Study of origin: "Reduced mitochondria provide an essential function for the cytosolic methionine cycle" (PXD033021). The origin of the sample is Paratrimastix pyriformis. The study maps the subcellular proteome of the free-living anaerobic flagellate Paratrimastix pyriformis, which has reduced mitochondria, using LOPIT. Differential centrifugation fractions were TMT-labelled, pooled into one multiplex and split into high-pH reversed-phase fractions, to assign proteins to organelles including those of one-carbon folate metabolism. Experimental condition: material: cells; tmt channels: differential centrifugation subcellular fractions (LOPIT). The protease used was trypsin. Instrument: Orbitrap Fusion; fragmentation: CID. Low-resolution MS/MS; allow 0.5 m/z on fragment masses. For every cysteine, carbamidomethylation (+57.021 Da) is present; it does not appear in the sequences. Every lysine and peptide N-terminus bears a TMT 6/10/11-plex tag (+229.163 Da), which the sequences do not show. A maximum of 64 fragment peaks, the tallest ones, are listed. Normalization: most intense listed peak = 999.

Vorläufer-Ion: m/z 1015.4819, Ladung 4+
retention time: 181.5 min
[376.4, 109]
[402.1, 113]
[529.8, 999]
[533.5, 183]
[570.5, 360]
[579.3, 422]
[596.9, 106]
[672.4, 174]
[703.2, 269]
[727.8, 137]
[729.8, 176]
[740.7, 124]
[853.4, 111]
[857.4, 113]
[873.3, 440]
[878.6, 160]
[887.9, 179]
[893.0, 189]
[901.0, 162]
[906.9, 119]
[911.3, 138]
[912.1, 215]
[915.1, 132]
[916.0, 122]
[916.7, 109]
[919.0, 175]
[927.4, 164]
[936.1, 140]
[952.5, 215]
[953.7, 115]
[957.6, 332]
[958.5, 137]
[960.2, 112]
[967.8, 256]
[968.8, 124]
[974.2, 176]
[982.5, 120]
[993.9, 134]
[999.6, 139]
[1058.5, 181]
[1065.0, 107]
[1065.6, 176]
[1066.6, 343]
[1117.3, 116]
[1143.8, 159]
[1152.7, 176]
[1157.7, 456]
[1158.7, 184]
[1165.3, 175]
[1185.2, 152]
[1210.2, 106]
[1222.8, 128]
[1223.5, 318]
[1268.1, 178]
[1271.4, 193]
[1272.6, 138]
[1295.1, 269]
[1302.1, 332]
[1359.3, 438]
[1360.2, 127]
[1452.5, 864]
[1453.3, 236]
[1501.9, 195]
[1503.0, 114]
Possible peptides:
#1 AEASDVANAVWDGTDAVMLSAETAAGNFPVEAVTM(+15.99)M(+15.99)R (strong)
Mods: oxidation on M35 and oxidation on M36
Cleavages seen: 9 of 36
Measured neutral mass: 4057.898 Da
Order not fixed by the main ion series: A1-D5, V6-A7, N8-A9, W11-L19, E22-A24, A25-F28, P29-R37
Ions assigned:
529.8: b9 2+
533.5: y9 2+
579.3: b10 2+
703.2: b5
727.8: y13 2+
873.3: b7
878.6: y16 2+
957.6: y18 2+
1058.5: b9
1065.6: y9
1117.3: b20 2+
1152.7: b21 2+
1157.7: b10
1158.7: b10 13C